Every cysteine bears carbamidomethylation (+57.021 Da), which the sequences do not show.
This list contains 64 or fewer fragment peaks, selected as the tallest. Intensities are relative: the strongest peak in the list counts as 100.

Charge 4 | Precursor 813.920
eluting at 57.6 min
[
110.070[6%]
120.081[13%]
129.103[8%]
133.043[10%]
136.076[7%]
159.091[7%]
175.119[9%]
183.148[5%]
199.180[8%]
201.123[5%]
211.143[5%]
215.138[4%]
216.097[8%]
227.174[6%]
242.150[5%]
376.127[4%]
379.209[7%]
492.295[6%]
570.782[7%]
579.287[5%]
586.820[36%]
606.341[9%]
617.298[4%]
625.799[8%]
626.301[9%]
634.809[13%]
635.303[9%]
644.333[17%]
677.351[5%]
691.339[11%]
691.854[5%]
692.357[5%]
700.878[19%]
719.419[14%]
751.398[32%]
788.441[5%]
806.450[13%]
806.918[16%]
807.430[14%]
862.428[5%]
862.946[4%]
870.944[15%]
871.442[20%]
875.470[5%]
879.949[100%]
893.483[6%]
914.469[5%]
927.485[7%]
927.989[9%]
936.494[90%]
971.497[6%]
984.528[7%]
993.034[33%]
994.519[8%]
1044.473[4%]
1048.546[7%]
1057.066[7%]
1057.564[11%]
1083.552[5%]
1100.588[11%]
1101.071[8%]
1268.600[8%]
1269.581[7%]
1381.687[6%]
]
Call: LQHLNLSSCSQLIEQTLDAIGQACRQLR 0.99
Molecular formula: C135H230N44O45S2
Explained intensity: 83%
Order not shown by the fragments: L1-Q2, E14-Q15, A19-L27
Peaks accounted for: 110.070 [immonium H], 133.043 [immonium C(cam)], 175.119 [y1], 199.180 [int(LI-CO)], 201.123 [int(LS)], 215.138 [int(TL)], 216.097 [int(SQ)], 227.174 [int(LI)], 242.150 [b2], 376.127 [int(CSQ)], 379.209 [b3], 492.295 [b4], 570.782 [b10^2], 586.820 [y10^2], 606.341 [b5], 625.799 [b11-H2O^2], 626.301 [b11-NH3^2], 634.809 [b11^2], 644.333 [y11^2], 691.339 [b12^2], 692.357 [y12-NH3^2], 700.878 [y12^2], 719.419 [b6], 751.398 [y13^2], 788.441 [b7-H2O], 806.450 [b7], 806.918 [y14-NH3^2], 870.944 [y15-H2O^2], 871.442 [y15-NH3^2], 875.470 [b8-H2O], 879.949 [y15^2], 893.483 [b8], 914.469 [y7-NH3], 927.485 [y16-H2O^2], 927.989 [y16-NH3^2], 936.494 [y16^2], 971.497 [y8-NH3], 984.528 [y17-NH3^2], 993.034 [y17^2], 1048.546 [y18-NH3^2], 1057.066 [y18^2], 1057.564 [y18^2 M+1], 1100.588 [y19^2], 1268.600 [b11], 1381.687 [b12]

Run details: Which fragmentation method? HCD. No biological sample was used; the peptides were synthesised.